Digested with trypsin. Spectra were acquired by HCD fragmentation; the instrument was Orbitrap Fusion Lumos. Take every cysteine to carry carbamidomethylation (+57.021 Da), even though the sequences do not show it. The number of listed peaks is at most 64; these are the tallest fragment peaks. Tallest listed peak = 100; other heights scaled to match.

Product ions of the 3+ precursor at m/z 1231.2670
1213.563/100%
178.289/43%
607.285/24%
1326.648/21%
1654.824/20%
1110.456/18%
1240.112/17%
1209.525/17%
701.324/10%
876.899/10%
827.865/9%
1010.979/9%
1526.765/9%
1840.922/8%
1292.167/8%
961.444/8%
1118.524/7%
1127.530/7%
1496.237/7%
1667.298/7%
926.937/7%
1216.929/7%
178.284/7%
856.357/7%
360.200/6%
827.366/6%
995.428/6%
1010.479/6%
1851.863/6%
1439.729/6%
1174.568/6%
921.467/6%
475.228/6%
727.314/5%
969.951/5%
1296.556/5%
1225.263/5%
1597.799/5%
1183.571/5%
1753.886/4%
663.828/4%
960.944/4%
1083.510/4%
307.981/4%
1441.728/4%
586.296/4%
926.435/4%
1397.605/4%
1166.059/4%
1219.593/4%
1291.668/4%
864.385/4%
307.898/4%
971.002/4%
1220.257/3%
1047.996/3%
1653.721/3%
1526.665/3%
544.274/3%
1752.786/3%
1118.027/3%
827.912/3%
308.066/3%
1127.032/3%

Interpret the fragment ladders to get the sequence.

The 3+ precursor at m/z 1231.2670 corresponds to a neutral mass of 3690.779 Da.

y series, C-terminal end first, starting from the mass of water plus a proton (19.018):
y(n) 360.200: +341.182 = an unresolved gap
y(n) 475.228: +115.028 = D
y(n) 727.314: +252.086 = a gap, perhaps D + H
y(n) 856.357: +129.043 = E
y(n) 1213.563: +357.206 = an unresolved gap
y(n) 1326.648: +113.085 = L/I
y(n) 1439.729: +113.081 = L/I
y(n) 1526.765: +87.036 = S
y(n) 1597.799: +71.034 = A
y(n) 1654.824: +57.025 = G
y(n) 1753.886: +99.062 = V
y(n) 1840.922: +87.036 = S
From the last y ion to the whole peptide (MH+): 1850.86 = an unresolved gap

b ladder from the N-terminus, baseline proton = 1.007:
b(n) 586.296: +585.289 = an unresolved gap
b(n) 701.324: +115.028 = D
b(n) 864.385: +163.061 = Y
b(n) 995.428: +131.043 = M
b(n) 1110.456: +115.028 = D
b(n) 1209.525: +99.069 = V
b(n) 1296.556: +87.031 = S
b(n) 1397.605: +101.049 = T
b(n) 1653.721: +256.116 = possibly Q + Q
b(n) 1752.786: +99.065 = V
b(n) 1851.863: +99.077 = V

These singly charged ions give only part of the sequence: <gap 585.289>DYMDVST<gap 256.116>VVSVGASLL<gap 357.206>E<gap 252.086>D<gap 341.182>. Leu and Ile weigh the same, so both are written L.

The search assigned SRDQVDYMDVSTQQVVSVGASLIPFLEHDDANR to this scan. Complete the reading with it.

585.289: SRDQV, 585.287 by calculation
256.116: QQ, 256.117 by calculation
357.206: PFL, 357.205 by calculation
252.086: HD, 252.086 by calculation
341.182: ANR, 341.181 by calculation
The peptide's calculated mass is 3690.758 Da.

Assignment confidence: firm
Identified fragments:
ion	m/z
y3+	360.20
y4+	475.23
b5+	586.30
y10++	607.29
y11++	663.83
b6+	701.32
y6+	727.31
b14++	827.37
b14++ isotope	827.87
y15++	827.91
y7+	856.36
b7+	864.39
b15++	876.90
b16++	926.44
b16++ isotope	926.94
b17-H2O++	960.94
b17-NH3++	961.44
b17++	969.95
b8+	995.43
b18-H2O++	1010.48
b18-NH3++	1010.98
b19++	1048.00
b20++	1083.51
b9+	1110.46
b21-H2O++	1118.03
b21-NH3++	1118.52
b21++	1127.03
b21++ isotope	1127.53
b22-H2O++	1174.57
b22++	1183.57
b10+	1209.53
y10+	1213.56
p-H2O+++	1225.26
b23++	1240.11
y24++	1291.67
y24++ isotope	1292.17
b11+	1296.56
y11+	1326.65
b12+	1397.61
y12+	1439.73
y27++	1496.24
y13+	1526.77
y14+	1597.80
b14+	1653.72
y15+	1654.82
y30++	1667.30
b15+	1752.79
y16+	1753.89
y17+	1840.92
b16+	1851.86